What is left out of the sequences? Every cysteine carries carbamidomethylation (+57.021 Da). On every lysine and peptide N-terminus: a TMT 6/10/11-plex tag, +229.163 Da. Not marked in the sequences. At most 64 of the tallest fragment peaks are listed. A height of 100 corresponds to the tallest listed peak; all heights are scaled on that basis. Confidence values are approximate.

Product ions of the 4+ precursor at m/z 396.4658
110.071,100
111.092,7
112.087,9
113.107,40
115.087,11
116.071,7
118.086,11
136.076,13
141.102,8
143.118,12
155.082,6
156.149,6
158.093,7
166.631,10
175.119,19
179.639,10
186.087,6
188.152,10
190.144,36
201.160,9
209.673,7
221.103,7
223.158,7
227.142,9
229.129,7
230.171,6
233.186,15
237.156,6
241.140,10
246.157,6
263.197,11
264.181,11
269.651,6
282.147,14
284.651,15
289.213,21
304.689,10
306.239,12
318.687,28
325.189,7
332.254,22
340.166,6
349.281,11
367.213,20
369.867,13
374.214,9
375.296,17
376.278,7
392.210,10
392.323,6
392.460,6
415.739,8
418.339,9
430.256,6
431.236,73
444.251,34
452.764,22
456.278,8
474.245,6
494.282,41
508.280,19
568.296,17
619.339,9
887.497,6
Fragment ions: 110.071 (Imm-H), 112.087 (Imm-R-NH3), 136.076 (Imm-Y), 155.082 (internal-PG), 158.093 (y1-NH3), 175.119 (y1), 186.087 (internal-GQ), 229.129 (y2-NH3), 230.171 (intact tag), 237.156 (b2(2+)), 246.157 (y2), 284.651 (y5(2+)), 318.687 (b3(2+)), 340.166 (y6-NH3(2+)), 367.213 (b4(2+)), 374.214 (y3), 392.210 (precursor-NH3(4+)), 392.460 (precursor-NH3(4+) M+1), 415.739 (b5(2+)), 431.236 (y4), 444.251 (b6(2+)), 456.278 (b2-NH3), 474.245 (y9(2+)), 508.280 (b7(2+)), 568.296 (y5), 619.339 (b3-NH3), 887.497 (b6)
Best candidate: RSYPPGQHGQAR (almost certain)
Modified residues: only the fixed ones
Monoisotopic mass: 1581.8327 Da
Mass error: +0.9 ppm
Matched intensity: 49%
Cleavages seen: 10 of 11
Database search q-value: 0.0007
From protein: Small ribosomal subunit protein uS4 (rpsD, Q31N52)
Precursor neutral mass: 1581.834 Da

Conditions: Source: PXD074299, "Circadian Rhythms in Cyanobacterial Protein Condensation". organism=Synechococcus elongatus PCC 7942 = FACHB-805. Conditions of this sample: strain: PCC 7942; time: dawn; extract: soluble supernatant fraction. Proteolysis: trypsin. Mass spectrometer Orbitrap Fusion Lumos, fragmentation HCD.